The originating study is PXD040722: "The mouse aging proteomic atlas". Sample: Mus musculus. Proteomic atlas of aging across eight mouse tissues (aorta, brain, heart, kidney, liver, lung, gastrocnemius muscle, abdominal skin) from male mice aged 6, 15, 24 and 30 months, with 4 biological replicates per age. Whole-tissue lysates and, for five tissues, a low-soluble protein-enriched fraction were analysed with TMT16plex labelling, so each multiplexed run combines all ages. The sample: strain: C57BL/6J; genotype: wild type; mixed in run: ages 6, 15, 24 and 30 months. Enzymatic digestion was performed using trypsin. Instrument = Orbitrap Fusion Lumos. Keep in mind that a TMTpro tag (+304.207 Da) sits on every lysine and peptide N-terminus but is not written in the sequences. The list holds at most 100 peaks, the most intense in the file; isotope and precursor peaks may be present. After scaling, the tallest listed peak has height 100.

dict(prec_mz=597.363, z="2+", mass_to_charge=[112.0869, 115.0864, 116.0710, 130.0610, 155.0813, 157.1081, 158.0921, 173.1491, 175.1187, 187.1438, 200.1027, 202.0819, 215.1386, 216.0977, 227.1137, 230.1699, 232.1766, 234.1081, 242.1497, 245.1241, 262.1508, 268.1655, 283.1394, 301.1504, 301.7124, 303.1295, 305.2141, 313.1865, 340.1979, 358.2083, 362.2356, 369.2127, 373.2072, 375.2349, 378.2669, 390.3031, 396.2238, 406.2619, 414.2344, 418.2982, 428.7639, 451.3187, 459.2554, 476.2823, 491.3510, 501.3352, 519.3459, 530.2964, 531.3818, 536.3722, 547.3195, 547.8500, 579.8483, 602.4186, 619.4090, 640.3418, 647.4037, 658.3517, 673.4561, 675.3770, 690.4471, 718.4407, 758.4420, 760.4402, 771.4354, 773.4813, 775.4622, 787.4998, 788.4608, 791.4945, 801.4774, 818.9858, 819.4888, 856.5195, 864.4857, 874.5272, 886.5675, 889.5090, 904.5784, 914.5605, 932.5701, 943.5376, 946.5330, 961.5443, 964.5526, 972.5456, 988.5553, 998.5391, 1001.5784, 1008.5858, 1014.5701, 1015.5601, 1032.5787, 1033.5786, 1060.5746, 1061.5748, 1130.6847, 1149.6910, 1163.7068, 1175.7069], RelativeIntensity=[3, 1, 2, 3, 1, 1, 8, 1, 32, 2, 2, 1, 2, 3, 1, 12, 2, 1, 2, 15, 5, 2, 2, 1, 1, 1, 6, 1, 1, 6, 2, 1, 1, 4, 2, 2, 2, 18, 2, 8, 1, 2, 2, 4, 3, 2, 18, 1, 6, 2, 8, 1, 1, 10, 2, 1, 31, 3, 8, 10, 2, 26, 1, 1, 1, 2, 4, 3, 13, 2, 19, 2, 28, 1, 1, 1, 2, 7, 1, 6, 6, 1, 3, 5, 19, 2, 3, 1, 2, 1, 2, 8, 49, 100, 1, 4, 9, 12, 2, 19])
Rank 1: TIQATLSR (very strong)
Calculated mass: 1192.7100 Da; Explained intensity: 46%; Bond coverage: 7 of 7; Protein match: Peroxisomal sarcosine oxidase (Pipox, Q9D826); Residues: 105-112
Peaks accounted for: 175.1187 [y1 +R], 262.1508 [y2 +S], 375.2349 [y3 +L], 476.2823 [y4 +T], 547.3195 [y5 +A], 675.3770 [y6 +Q], 788.4608 [y7 +I], 406.2619 [b1 +T], 519.3459 [b2 +I], 647.4037 [b3 +Q], 718.4407 [b4 +A], 819.4888 [b5 +T], 932.5701 [b6 +L], 157.1081 [y1-H2O], 158.0921 [y1-NH3], 245.1241 [y2-NH3], 358.2083 [y3-NH3], 459.2554 [y4-NH3], 530.2964 [y5-NH3], 658.3517 [y6-NH3], 771.4354 [y7-NH3], 501.3352 [b2-H2O], 801.4774 [b5-H2O], 914.5605 [b6-H2O], 378.2669 [a1], 491.3510 [a2], 619.4090 [a3], 690.4471 [a4], 791.4945 [a5], 904.5784 [a6], 187.1438 [internal TL-CO], 200.1027 [internal QA], 215.1386 [internal TL], 242.1497 [internal IQ], 283.1394 [internal QAT-H2O], 301.1504 [internal QAT], 313.1865 [internal IQA], 373.2072 [internal ATLS], 414.2344 [internal IQAT], 112.0869 [immonium R-NH3], 305.2141 [cleaved tag]